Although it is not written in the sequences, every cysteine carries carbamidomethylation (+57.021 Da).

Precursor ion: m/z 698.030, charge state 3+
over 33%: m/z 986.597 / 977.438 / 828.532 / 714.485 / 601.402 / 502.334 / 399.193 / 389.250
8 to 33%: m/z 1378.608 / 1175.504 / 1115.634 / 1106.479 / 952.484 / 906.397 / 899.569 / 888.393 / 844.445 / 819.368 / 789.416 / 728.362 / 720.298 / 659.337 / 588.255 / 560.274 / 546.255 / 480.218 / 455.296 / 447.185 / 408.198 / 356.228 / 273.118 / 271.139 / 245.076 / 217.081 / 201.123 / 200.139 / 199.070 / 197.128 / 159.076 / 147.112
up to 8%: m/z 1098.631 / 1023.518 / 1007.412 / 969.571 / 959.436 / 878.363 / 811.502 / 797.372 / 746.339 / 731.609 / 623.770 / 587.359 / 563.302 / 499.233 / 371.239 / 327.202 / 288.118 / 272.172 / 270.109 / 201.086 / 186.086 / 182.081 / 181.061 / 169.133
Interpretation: VPAYDLCSAESANLVLK[GG]K
Confidence: secure, 98%
Lower-ranked matches: -
Modified residues: a diglycine remnant of ubiquitin on K17
Formula: C91H150N24O30S
Calculated monoisotopic mass: 2091.0670 Da
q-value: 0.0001
From protein: von Willebrand factor A domain-containing protein 5A (Vwa5a, Q99KC8)
Residues: 639-656
Organism: Mus musculus
Assignments:
y3: 502.334
y4: 601.402
y2: 389.250
y6: 828.532
y5: 714.485
y8: 986.597
b9: 977.438
b8-H2O: 888.393
internal PAYD: 447.185
b10: 1106.479
b6: 659.337
internal PAYDL: 560.274
b11-H2O: 1175.504
y7: 899.569
internal LK[GG]: 356.228
y1: 147.112
b7: 819.368
internal VLK[GG]: 455.296
internal SA: 159.076
internal ES: 217.081
b8: 906.397
b5: 546.255
y9: 1115.634
internal PAYDLC: 720.298
internal SAN: 273.118
b2: 197.128
internal ES-H2O: 199.070
internal AE: 201.086
internal NLV: 327.202
y2-H2O: 371.239
y8-NH3: 969.571
internal SAE: 288.118
internal AN: 186.086
y6-NH3: 811.502
b9-H2O: 959.436
internal SAE-H2O: 270.109
a2: 169.133

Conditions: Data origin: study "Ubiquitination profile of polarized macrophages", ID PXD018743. Origin (species): Mus musculus. Sample conditions: material: macrophages; treatment: vehicle (PBS); extract: K-ε-GG ubiquitin remnant peptide enrichment. The peptides result from digestion with trypsin. For these measurements the instrument was Q Exactive and fragmentation was done by HCD.